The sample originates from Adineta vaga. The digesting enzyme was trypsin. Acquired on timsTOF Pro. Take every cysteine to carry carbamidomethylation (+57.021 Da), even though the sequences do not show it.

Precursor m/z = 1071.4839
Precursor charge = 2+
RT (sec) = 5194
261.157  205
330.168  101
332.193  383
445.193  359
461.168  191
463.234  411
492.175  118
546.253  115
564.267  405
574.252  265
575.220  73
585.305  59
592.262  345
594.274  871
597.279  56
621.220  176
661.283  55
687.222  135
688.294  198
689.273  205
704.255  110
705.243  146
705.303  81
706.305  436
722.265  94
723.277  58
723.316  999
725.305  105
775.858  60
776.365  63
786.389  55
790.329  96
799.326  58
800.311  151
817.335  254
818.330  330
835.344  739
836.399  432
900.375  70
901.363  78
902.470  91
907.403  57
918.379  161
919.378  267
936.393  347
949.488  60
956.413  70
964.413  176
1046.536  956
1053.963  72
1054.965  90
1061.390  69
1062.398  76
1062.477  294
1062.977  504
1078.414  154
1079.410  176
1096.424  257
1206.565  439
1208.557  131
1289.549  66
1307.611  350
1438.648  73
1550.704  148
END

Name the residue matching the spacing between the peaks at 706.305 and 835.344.
Gap 129.039: glutamate (E), residue mass 129.043.

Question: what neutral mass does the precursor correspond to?
2140.953 Da, from (m/z − 1.00728) × 2.

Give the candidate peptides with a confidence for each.
TIDDFNETCPLLEMMANK - 0.99

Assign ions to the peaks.
y2 = 261.16, y3 = 332.19, y4 = 463.23, y5 = 594.27, y6 = 723.32, y7 = 836.40, y8 = 949.49, y9 = 1046.54, y10 = 1206.57, y11 = 1307.61, y13 = 1550.70, y13^2 = 775.86, y16^2 = 964.41, b3 = 330.17, b4 = 445.19, b5 = 592.26, b6 = 706.31, b7 = 835.34, b8 = 936.39, b9 = 1096.42, y6-18 = 705.30, b5-18 = 574.25, b6-18 = 688.29, b6-17 = 689.27, b7-18 = 817.34, b8-18 = 918.38, b9-18 = 1078.41, a5 = 564.27, prec-18^2 = 1062.48, prec-17^2 = 1062.98, internal DDFN = 492.18, y13^2 isotope = 776.37, b9-18 isotope = 1079.41

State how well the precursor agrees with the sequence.
Calculated m/z: 1071.4812; error: +2.5 ppm.